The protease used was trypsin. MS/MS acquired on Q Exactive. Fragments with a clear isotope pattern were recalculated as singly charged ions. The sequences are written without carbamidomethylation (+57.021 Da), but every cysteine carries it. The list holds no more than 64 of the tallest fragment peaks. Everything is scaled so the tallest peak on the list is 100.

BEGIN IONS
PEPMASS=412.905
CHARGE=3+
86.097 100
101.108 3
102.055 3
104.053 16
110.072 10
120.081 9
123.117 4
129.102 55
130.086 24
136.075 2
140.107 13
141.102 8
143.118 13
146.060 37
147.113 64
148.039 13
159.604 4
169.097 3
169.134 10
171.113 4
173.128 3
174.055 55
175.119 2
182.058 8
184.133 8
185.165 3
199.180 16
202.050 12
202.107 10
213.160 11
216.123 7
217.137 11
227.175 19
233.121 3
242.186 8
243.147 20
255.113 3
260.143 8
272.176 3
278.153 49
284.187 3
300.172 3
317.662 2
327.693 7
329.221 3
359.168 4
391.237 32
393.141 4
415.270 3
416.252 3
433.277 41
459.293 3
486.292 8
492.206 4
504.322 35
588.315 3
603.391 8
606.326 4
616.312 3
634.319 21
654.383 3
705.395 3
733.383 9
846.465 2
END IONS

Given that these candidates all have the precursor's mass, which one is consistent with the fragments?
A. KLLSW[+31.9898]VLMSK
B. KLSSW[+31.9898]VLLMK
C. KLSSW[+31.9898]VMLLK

Result: B, KLSSW[+31.9898]VLLMK. Matching the b and y ions to the spectrum gives 2 for A, 12 for B and 9 for C.

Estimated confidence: good
Fragment assignments: 86.097 imm(L/I) | 101.108 a1 | 104.053 imm(M) | 129.102 y1-H2O | 130.086 y1-NH3 | 147.113 y1 | 185.165 internal VL-CO | 199.180 internal LL-CO | 213.160 internal VL | 227.175 internal LL | 242.186 b2 | 260.143 y2-H2O | 278.153 y2 | 317.662 b5^2 | 329.221 b3 | 391.237 y3 | 393.141 internal SSW[+31.9898] | 416.252 b4 | 492.206 internal SSW[+31.9898]V | 504.322 y4 | 603.391 y5 | 606.326 a5 | 616.312 b5-H2O | 634.319 b5 | 705.395 a6 | 733.383 b6 | 846.465 b7